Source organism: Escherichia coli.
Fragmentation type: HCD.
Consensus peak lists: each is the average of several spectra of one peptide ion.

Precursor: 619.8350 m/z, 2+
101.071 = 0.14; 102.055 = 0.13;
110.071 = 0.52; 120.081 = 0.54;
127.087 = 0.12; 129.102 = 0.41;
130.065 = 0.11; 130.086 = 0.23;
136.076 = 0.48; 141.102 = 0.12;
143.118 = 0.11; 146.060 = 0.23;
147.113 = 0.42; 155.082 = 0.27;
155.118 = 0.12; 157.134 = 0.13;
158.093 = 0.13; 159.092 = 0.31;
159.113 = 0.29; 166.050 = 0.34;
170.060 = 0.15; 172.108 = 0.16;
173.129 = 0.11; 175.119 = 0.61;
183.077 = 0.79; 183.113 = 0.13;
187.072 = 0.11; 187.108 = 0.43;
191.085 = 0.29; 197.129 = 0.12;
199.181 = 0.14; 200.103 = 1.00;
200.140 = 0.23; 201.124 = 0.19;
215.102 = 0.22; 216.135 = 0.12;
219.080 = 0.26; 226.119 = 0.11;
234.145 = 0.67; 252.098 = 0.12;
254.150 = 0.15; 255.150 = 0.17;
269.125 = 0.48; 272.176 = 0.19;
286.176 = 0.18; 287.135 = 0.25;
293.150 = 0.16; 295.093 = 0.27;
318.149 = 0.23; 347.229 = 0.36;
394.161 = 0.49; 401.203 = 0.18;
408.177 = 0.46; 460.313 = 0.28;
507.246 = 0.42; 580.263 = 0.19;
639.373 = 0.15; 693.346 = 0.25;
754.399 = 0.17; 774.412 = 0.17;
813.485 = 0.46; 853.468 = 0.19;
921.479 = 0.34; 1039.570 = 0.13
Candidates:
* AQSVVDY(ox)LISK (99%)
Formula: C55H91N13O19
Backbone bonds with an ion: 9 of 10
From protein: Outer membrane protein A (ompA, P0A910)
Position in protein: 278-288
Organism: Escherichia coli
Fragment matches:
* 147.113 = y1
* 234.145 = y2
* 347.229 = y3
* 460.313 = y4
* 639.373 = y5
* 754.399 = y6
* 853.468 = y7
* 1039.570 = y9
* 200.103 = b2
* 287.135 = b3
* 129.102 = y1-H2O
* 130.086 = y1-NH3
* 216.135 = y2-H2O
* 183.077 = b2-NH3
* 269.125 = b3-H2O
* 172.108 = a2
* 286.176 = int SVV
* 394.161 = int VDY(ox)
* 401.203 = int SVVD
* 408.177 = int DY(ox)L
* 507.246 = int VDY(ox)L
* 101.071 = immonium Q
* 136.076 = immonium Y